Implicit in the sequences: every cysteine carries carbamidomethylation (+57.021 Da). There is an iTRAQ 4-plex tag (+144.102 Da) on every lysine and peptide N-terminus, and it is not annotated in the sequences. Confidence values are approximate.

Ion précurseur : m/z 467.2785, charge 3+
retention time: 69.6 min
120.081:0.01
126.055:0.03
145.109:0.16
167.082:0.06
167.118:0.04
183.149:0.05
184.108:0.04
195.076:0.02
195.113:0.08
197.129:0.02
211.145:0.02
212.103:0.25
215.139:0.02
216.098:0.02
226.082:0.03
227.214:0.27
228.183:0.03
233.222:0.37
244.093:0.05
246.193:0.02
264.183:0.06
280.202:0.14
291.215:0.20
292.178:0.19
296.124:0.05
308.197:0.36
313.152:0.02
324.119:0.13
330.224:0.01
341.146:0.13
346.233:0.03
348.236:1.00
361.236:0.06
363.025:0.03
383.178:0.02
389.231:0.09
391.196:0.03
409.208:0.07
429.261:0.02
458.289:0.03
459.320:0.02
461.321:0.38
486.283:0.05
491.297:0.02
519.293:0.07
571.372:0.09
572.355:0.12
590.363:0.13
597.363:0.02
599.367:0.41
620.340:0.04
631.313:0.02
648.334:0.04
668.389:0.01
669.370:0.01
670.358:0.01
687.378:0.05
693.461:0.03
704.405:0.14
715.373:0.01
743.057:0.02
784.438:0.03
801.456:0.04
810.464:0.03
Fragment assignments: {"291.215": "y1 +K", "348.236": "y2 +G", "461.321": "y3 +L", "590.363": "y4 +E", "704.405": "y5 +N", "801.456": "y6 +P", "292.178": "b1 +F", "389.231": "b2 +P", "486.283": "b3 +P", "599.367": "b4 +L", "810.464": "b6 +PN", "330.224": "y2-H2O", "572.355": "y4-H2O", "687.378": "y5-NH3", "784.438": "y6-NH3", "264.183": "a1", "361.236": "a2", "458.289": "a3", "571.372": "a4", "167.118": "internal PP-CO", "183.149": "internal PL-CO", "184.108": "internal PN-CO", "195.113": "internal PP", "211.145": "internal PL", "212.103": "internal PN", "216.098": "internal NE-CO", "226.082": "internal NE-H2O", "244.093": "internal NE", "308.197": "internal PPL", "341.146": "internal PNE", "519.293": "internal PPLPN", "648.334": "internal PPLPNE", "120.081": "imm F", "145.109": "cleaved tag"}
Possible peptides:
#1 FPPLPNELGK [99%]
Mods: only the fixed ones | Monoisotopic mass: 1398.8115 Da | Error: +1.6 ppm | Matched intensity: 74% | Backbone bonds with an ion: 9 of 9 | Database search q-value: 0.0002 | Protein: Probable Fe(2+)-trafficking protein (NGO_2083, Q5F553) | Residues: 19-28 | Organism: Neisseria gonorrhoeae | Observed mass: 1398.814 Da | Order not fixed by the main ion series: none

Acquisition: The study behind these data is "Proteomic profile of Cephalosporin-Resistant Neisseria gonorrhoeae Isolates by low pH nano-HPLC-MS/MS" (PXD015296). The sample was taken from Neisseria gonorrhoeae. Conditions of this sample: material: cells; medium: GC agar; time: 20 h growth; extract: whole-cell lysate, tryptic peptides; itraq channels: reference strain ATCC 49226 (114) and three cephalosporin-resistant clinical isolates (115, 116, 117). The protein sample was treated with trypsin for digestion. MS instrument: Q Exactive.